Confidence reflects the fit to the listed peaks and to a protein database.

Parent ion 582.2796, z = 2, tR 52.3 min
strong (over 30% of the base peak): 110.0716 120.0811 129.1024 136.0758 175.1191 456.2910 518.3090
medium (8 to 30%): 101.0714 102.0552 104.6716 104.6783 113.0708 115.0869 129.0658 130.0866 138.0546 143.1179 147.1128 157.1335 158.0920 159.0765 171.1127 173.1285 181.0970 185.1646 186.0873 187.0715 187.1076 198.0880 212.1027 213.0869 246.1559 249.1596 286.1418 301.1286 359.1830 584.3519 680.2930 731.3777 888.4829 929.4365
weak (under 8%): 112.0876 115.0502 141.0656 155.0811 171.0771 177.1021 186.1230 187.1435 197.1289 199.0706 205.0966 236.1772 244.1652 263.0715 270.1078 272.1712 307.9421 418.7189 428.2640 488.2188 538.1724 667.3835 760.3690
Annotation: y1 (175.1191), y2 (246.1559), y4 (456.2910), y5 (584.3519), b2 (171.1127), b3 (286.1418), y1-NH3 (158.0920), y6-CH4SO (667.3835), y8-H2O++ (488.2188), a2 (143.1179), Imm-Q (101.0714), Imm-R-NH3 (112.0876)
Candidates:
- VADM[+15.9949]M[+15.9949]QPIAR (secure)
Theoretical neutral mass: 1162.5475 Da
Precursor mass error: -2.4 ppm
Bond coverage: 6 of 9
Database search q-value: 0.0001
From protein: Aspartate carbamoyltransferase (pyrB_1, A0ABR4RD14)
Location: 122-131
Organism: Bordetella bronchiseptica
Neutral mass: 1162.545 Da
Order not shown by the fragments: V1-A2, P7-I8

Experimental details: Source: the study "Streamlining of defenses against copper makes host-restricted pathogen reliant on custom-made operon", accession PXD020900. The biological material was derived from Bordetella bronchiseptica. The study examines how Bordetella species cope with copper excess. Bacteria grown in Stainer-Scholte medium with or without 2 mM CuSO4 were analysed by shotgun proteomics of soluble and insoluble fractions to find copper-induced proteins. Conditions of this sample: material: cells; medium: Stainer-Scholte medium. Protease used: trypsin. Spectra from Q Exactive.